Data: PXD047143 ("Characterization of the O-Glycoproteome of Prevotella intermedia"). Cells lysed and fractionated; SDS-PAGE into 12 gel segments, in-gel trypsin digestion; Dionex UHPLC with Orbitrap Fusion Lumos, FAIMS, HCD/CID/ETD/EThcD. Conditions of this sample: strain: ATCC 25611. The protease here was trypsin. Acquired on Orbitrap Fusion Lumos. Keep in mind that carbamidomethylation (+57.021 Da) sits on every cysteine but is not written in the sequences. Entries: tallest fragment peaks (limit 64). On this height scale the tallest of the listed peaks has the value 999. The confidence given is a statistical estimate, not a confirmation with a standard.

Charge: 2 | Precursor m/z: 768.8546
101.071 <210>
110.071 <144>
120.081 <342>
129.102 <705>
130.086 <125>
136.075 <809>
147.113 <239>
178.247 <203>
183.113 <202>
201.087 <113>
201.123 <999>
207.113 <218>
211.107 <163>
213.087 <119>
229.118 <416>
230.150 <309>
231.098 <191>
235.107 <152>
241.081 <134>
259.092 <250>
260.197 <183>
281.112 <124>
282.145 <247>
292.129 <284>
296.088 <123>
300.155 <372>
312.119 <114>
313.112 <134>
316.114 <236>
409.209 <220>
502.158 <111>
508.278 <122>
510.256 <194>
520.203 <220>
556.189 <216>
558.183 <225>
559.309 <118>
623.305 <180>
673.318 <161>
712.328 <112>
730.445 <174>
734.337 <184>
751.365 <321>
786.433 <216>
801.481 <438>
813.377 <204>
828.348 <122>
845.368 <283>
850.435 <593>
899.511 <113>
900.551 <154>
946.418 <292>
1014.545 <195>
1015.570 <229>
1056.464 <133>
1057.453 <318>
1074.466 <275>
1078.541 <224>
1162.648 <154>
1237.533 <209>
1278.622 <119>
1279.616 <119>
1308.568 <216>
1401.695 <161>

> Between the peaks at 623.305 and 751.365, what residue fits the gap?
They sit 128.060 apart, and that matches glutamine (Q) (residue mass 128.059).

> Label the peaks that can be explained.
- y1+ +K, 147.113
- y2+ +I, 260.197
- y4+ +TM[Oxidation], 508.278
- y5+ +D, 623.305
- y6+ +Q, 751.365
- y7+ +V, 850.435
- y9+ +DI, 1078.541
- y11+ +AE, 1278.622
- b2+ +EE, 259.092
- y1-H2O+, 129.102
- y1-NH3+, 130.086
- y5-CH4SO+, 559.309
- y6-NH3+, 734.337
- y7-CH4SO+, 786.433
- y9-CH4SO+, 1014.545
- b2-H2O+, 241.081
- b3-H2O+, 312.119
- b5-H2O+, 556.189
- a2+, 231.098
- internal AED, 316.114
- immonium Q, 101.071
- y11+ isotope, 1279.616

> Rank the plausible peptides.
EEAEDIVQDTM[Oxidation]IK
Reliability: 99%

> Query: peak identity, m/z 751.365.
Identity of m/z 751.365: y6+ - the last 6 residues (QDTMIK), charge 1+.

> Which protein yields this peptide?
RNA polymerase ECF-type sigma factor (CLI71_01910, A0A1P8JID1), residues 29 to 41; number of other genes with the same peptide: 4.

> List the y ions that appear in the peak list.
y1, y2, y4, y5, y6, y7, y9 and y11.

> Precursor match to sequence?
theoretical_mz=768.8585; error=-5.1 ppm.